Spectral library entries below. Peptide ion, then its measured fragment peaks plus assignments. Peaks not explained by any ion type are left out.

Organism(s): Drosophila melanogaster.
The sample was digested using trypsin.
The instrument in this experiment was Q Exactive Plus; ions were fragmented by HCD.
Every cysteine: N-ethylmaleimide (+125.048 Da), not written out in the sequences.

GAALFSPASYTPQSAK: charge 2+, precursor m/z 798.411
[120.081,17] "F immonium"
[129.066,9] "b2+"
[129.103,23] "y1-H2O+"
[130.087,6] "y1-NH3+"
[136.076,21] "Y immonium"
[147.113,13] "y1+"
[185.128,14] "internal AL"
[200.103,59] "b3+"
[285.192,23] "a4+"
[313.187,26] "b4+"
[415.234,10] "y4-H2O+"
[432.261,16] "a5+"
[460.256,9] "b5+"
[519.293,9] "a6+"
[525.267,14] "y10++"
[529.278,8] "b6-H2O+"
[530.294,33] "y5+"
[547.289,13] "b6+"
[568.784,9] "y11++"
[631.343,10] "y6+"
[789.406,9] "precursor-H2O++"
[794.403,10] "y7+"
[881.439,13] "y8+"
[952.472,7] "y9+"
[1049.527,100] "y10+"
[1136.559,63] "y11+"
[1283.628,44] "y12+"
Chance of being right: 0.99

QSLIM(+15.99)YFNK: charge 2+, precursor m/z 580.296
[84.045,12] "Q-NH3 immonium"
[84.081,10] "K-NH3 immonium"
[86.097,100] "L/I immonium"
[101.071,14] "a1+"
[120.081,16] "F immonium"
[129.102,29] "y1-H2O+"
[130.087,8] "y1-NH3+"
[136.076,12] "Y immonium"
[147.113,17] "y1+"
[173.129,17] "internal SL-CO"
[188.103,8] "a2+"
[198.088,9] "b2-H2O+"
[201.124,8] "internal SL"
[216.098,10] "b2+"
[244.129,6] "y2-NH3+"
[261.156,23] "y2+"
[311.171,8] "b3-H2O+"
[312.157,5] "b3-NH3+"
[329.182,5] "b3+"
[408.224,13] "y3+"
[416.208,7] "y6++"
[425.239,12] "b4-NH3+"
[571.289,85] "y4+"
[654.325,12] "y5-CH4SO+"
[718.323,36] "y5+"
[734.354,4] "b6-H2O+"
[767.409,8] "y6-CH4SO+"
[831.406,19] "y6+"
[880.489,6] "y7-CH4SO+"
[881.423,6] "b7-H2O+"
[944.489,8] "y7+"
[1031.523,4] "y8+"
Chance of being right: 0.99

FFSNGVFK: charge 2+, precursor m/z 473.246
[72.082,5] "V immonium"
[84.081,3] "K-NH3 immonium"
[120.081,100] "F immonium"
[129.102,5] "y1-H2O+"
[130.087,2] "y1-NH3+"
[147.113,4] "y1+"
[259.104,2] "internal SNG"
[267.149,39] "a2+"
[276.171,1] "y2-H2O+"
[294.181,10] "y2+"
[295.144,6] "b2+"
[358.172,3] "internal SNGV"
[399.712,1] "y7++"
[450.271,2] "y4+"
[464.240,2] "precursor-H2O++"
[564.314,3] "y5+"
[633.336,1] "y6-H2O+"
[634.321,1] "y6-NH3+"
[651.346,39] "y6+"
[780.405,2] "y7-H2O+"
[798.415,12] "y7+"
Chance of being right: 0.99

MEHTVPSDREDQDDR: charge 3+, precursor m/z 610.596
[175.119,22] "y1+"
[233.096,12] "a2+"
[290.146,59] "y2+"
[398.149,22] "b3+"
[467.203,9] "y7++"
[481.187,7] "b4-H2O+"
[499.197,12] "b4+"
[523.902,100] "y13+++"
[533.233,11] "y4+"
[566.915,8] "y14+++"
[580.255,12] "b5-H2O+"
[598.264,9] "b5+"
[604.592,39] "precursor-H2O+++"
[616.761,66] "y10++"
[666.295,34] "y11++"
[716.819,83] "y12++"
[770.821,10] "b13++"
[785.349,30] "y13++"
[849.869,8] "y14++"
Chance of being right: 0.99